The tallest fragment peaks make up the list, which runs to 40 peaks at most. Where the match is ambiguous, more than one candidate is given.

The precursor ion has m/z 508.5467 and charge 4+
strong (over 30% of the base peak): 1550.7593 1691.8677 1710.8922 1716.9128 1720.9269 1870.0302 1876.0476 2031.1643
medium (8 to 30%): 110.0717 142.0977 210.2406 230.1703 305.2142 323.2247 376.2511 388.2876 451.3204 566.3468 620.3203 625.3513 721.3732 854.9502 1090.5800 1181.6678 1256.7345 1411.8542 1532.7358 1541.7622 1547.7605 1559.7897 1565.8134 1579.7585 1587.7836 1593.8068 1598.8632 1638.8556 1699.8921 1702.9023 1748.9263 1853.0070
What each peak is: 451.3204 y1, 566.3468 y2, 1411.8542 y6, 376.2511 b1, 620.3203 b3, 1181.6678 b5, 2031.1643 p, 305.2142 tag ion
Proposed sequence: [TMTpro]-AEDEK[TMTpro]QRDK[TMTpro], probability 90%
Mods: a TMTpro tag on the N-terminus, a TMTpro tag on K5 and a TMTpro tag on K9
Elemental formula: C68[13C]21H150N18[15N]6O28
Calculated mass: 2030.1578 Da
Precursor error: -0.1 ppm
Matched intensity: 17%
Bond coverage: 5 of 8
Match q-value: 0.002
Source protein: Heat shock cognate 71 kDa protein (HSPA8, P11142)
Location: 527-535
Protein's organism: Homo sapiens
Neutral mass: 2030.158 Da

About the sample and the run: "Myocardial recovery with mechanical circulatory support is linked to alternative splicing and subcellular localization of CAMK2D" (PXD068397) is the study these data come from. The sample is from Homo sapiens. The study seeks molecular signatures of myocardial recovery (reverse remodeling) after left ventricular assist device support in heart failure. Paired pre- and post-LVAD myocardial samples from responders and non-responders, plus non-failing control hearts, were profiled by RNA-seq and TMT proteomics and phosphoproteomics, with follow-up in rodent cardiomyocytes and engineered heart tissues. Digestion was done with trypsin. Tandem mass spectra were obtained on Q Exactive HF-X. These are deconvoluted peaks, so an ion of higher charge, the precursor included, can appear at its 1+ m/z.